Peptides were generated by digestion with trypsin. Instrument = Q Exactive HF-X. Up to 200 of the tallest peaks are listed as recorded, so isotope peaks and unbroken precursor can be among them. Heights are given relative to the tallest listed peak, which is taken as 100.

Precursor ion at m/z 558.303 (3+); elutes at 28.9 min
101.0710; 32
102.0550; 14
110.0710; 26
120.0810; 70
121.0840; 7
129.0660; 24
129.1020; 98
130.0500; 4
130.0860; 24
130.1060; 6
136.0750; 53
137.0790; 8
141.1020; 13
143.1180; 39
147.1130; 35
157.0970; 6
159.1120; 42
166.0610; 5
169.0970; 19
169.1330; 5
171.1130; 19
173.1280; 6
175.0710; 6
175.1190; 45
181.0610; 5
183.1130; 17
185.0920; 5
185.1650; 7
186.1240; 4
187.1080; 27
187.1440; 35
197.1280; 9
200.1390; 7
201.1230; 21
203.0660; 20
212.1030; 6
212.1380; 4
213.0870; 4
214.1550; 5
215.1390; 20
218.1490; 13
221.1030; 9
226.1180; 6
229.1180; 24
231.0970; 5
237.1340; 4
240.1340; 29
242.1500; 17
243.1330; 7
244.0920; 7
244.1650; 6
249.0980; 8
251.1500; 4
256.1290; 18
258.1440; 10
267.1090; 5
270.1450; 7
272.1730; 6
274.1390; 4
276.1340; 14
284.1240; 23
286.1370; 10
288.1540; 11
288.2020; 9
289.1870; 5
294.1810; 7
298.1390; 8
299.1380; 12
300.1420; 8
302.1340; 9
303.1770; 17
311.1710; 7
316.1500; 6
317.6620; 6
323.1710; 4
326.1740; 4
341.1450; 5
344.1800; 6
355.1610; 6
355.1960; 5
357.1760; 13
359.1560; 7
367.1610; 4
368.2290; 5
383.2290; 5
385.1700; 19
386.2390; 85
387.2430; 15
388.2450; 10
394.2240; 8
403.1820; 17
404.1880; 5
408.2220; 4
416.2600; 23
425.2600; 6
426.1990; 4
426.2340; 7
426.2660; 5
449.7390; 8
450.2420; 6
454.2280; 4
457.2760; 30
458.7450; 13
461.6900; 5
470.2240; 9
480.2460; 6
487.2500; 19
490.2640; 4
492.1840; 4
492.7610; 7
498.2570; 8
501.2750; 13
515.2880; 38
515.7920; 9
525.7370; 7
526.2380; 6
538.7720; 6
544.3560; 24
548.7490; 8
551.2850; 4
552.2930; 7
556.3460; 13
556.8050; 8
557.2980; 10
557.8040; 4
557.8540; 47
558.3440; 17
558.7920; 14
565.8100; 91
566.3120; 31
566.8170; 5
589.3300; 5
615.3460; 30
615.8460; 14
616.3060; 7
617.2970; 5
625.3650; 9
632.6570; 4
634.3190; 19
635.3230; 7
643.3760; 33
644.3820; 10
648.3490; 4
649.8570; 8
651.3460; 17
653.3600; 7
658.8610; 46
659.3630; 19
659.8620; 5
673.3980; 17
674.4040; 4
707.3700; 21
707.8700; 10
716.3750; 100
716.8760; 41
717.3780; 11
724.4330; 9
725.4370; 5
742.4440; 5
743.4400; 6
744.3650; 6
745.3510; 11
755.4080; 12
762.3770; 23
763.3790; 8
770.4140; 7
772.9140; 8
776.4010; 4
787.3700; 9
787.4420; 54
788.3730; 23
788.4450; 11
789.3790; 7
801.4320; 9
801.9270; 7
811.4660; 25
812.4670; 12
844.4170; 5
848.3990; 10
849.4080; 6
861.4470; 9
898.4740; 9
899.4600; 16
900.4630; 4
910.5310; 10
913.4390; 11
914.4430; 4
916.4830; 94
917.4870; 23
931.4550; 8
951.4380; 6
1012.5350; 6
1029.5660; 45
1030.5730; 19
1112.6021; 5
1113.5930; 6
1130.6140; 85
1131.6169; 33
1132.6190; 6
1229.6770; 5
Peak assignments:
a2	101.0710
Imm-E	102.0550
b2	129.0660
internal-GI-CO	143.1180
internal-SV-CO	159.1120
internal-SV-H2O	169.0970
internal-GI	171.1130
internal-VT-CO	173.1280
internal-DS-CO	175.0710
y1	175.1190
internal-VT-H2O	183.1130
internal-SV	187.1080
internal-TL-CO	187.1440
internal-TL-H2O	197.1280
internal-VT	201.1230
internal-DS	203.0660
a3	214.1550
internal-TL	215.1390
internal-ID	229.1180
internal-EK-H2O	240.1340
b3	242.1500
internal-LE	243.1330
internal-EN	244.0920
internal-EK	258.1440
internal-SVT-H2O	270.1450
internal-DSV-H2O	284.1240
internal-GID	286.1370
internal-SVT	288.1540
internal-IDS-H2O	298.1390
internal-DSV	302.1340
y2	303.1770
internal-IDS	316.1500
internal-TLE	344.1800
b4	357.1760
y6²⁺	394.2240
internal-DSVT	403.1820
internal-DSVT isotope	404.1880
y3	416.2600
b5-H2O	426.1990
y7-H2O²⁺	449.7390
y7-H2O²⁺ isotope	450.2420
y7²⁺	458.7450
y8²⁺	515.2880
y8²⁺ isotope	515.7920
y4	544.3560
precursor-H2O³⁺	552.2930
y9²⁺	565.8100
y9²⁺ isotope	566.3120
y9²⁺ 2nd isotope	566.8170
y10²⁺	615.3460
y10²⁺ isotope	615.8460
y11-H2O²⁺	649.8570
y11²⁺	658.8610
y11²⁺ isotope	659.3630
y11²⁺ 2nd isotope	659.8620
y5	673.3980
y5 isotope	674.4040
y12-H2O²⁺	707.3700
y12-H2O²⁺ isotope	707.8700
y12²⁺	716.3750
y12²⁺ isotope	716.8760
y12²⁺ 2nd isotope	717.3780
y6-NH3	770.4140
y13²⁺	772.9140
y6	787.4420
y6 isotope	788.4450
y14²⁺	801.4320
y14²⁺ isotope	801.9270
y7-H2O	898.4740
y7-NH3	899.4600
y7-NH3 isotope	900.4630
y7	916.4830
y7 isotope	917.4870
y8-NH3	1012.5350
y8	1029.5660
y8 isotope	1030.5730
y9-H2O	1112.6021
y9-NH3	1113.5930
y9	1130.6140
y9 isotope	1131.6169
y9 2nd isotope	1132.6190
y10	1229.6770
ID: AGIDSVTLENEKLQR
Posterior probability: 99%
Modified residues: none; Monoisotopic mass: 1671.8792 Da; Share of listed intensity explained: 55%; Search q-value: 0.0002; Neutral mass: 1671.887 Da; Stretches of unproven order: none